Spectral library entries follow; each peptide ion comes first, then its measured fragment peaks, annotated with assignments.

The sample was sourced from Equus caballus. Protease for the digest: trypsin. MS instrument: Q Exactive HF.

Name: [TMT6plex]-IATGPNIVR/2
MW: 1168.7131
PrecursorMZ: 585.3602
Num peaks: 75
112.087 8 Imm-R-NH3
115.087 3
116.071 9
142.098 5
157.956 3
158.092 9 y1-NH3+
173.149 3
173.500 3
175.119 83 y1+
175.125 4
175.156 3
176.159 4
179.240 2
186.153 3
188.160 9
212.103 10 internal PN
212.983 38
212.990 6
229.166 3
230.170 100 cleaved tag
243.134 4
247.133 3
251.150 3
257.161 15 y2-NH3+
269.124 5 internal GPN
274.187 4 y2+
280.165 4
289.251 4
315.259 25 a1+
325.187 8 internal PNI
343.254 25 b1+
354.213 6
376.275 6
382.209 3 internal GPNI
387.271 3 y3+
414.291 19 b2+
425.033 2
441.211 3
455.265 3
478.240 4
482.272 3
483.254 5
484.286 5 y4-NH3+
499.299 8
504.334 5
515.339 11 b3+
563.351 6
572.361 36 b4+
581.342 6 y5-NH3+
598.368 6 y5+
603.403 4
638.361 4 y6-NH3+
643.434 5
655.389 14 y6+
671.430 3
686.441 3
739.409 5 y7-NH3+
755.462 10 a6+
756.437 12 y7+
765.441 3 b6-H2O+
783.456 60 b6+
793.436 5
810.451 4 y8-NH3+
827.473 47 y8+
868.547 10 a7+
882.525 4
896.542 20 b7+
940.560 14
994.569 4
995.560 5
1011.594 34
1012.595 63
1014.603 43
1015.603 49
1156.650 3
Estimated confidence: very high

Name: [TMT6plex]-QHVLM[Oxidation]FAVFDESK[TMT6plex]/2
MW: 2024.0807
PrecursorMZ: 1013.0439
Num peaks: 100
110.072 39 Imm-H
120.081 6 Imm-F
136.076 4
138.055 3
155.126 3
156.123 3
157.133 4
159.133 2
173.149 8
175.156 5
176.160 7
186.153 4
188.160 7
221.103 3
223.155 4
229.166 4
230.170 100 cleaved tag
247.197 4
248.181 11
251.150 5
267.108 6
304.176 3
316.218 9
322.187 2
344.213 28
361.239 4
366.177 3
376.275 57 y1+
380.192 5
403.703 2
430.261 11
451.229 3
458.256 21
477.237 3
487.285 4
515.277 22
522.340 3
523.344 53
558.319 20
586.314 26 b8++
593.377 3
594.381 76
643.335 28
645.823 5
659.822 23 y9++
687.396 2
688.398 3
697.368 4
707.464 42
716.364 8 y10++
751.883 9
761.379 2
778.404 22
789.371 5
806.399 46
844.523 43
846.414 3
917.451 4
925.473 13
934.487 3
936.439 6
952.464 4
953.467 52
955.558 5
963.518 3
973.565 26
1004.044 9 precursor-H2O++
1004.540 23 precursor-NH3++
1024.542 6 y7+
1035.510 5
1052.536 35
1072.635 16
1153.583 10 y8-H2O+
1164.553 12
1180.576 4
1181.578 72
1219.703 15
1273.608 4
1290.642 14
1300.615 3 y9-H2O+
1301.613 6 y9-NH3+
1318.638 45 y9+
1382.766 5
1403.731 6
1431.720 18 y10+
1439.788 11
1485.728 3
1502.758 18
1510.826 4
1567.847 9
1621.834 4
1649.827 7 b12+
1667.834 5 y12+
1681.894 5
1778.912 3
1795.933 7
1849.949 7
1850.946 10
1866.972 17
1867.971 36
Estimated confidence: high